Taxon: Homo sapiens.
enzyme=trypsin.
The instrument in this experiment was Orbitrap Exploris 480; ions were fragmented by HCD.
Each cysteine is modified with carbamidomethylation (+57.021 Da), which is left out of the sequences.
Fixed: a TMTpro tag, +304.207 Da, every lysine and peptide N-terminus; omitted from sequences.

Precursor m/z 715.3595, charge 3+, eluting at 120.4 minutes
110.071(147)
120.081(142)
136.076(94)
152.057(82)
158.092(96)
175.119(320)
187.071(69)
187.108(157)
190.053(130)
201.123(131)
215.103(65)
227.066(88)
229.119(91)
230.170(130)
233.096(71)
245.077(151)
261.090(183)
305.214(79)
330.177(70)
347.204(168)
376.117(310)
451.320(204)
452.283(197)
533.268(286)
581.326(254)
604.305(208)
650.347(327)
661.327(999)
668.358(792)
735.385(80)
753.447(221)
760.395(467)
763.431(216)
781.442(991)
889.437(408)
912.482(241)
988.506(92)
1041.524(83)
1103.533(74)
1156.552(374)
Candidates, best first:
1. FESIMEDVEVGAGETAR, fairly high, 90%
PTMs: only the fixed ones
Monoisotopic mass: 2143.0428 Da
Explained intensity: 91%
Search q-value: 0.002
Protein's organism: Homo sapiens
Observed mass: 2143.057 Da
Fragment matches:
y(1) 175.119
y(3) 347.204
y(5) 533.268
y(6) 604.305
y(7) 661.327
y(8) 760.395
y(9) 889.437
y(10) 988.506
y(11) 1103.533
b(1) 452.283
b(2) 581.326
b(3) 668.358
b(4) 781.442
b(5) 912.482
b(6) 1041.524
b(7) 1156.552
y(1)-NH3 158.092
y(3)-NH3 330.177
b(3)-H2O 650.347
b(4)-H2O 763.431
a(4) 753.447
GE internal 187.071
DV-CO internal 187.108
SI internal 201.123
DV internal 215.103
ED-H2O internal 227.066
VE internal 229.119
ME-CO internal 233.096
ED internal 245.077
ME internal 261.090
MED internal 376.117
imm F 120.081
cleaved tag 305.214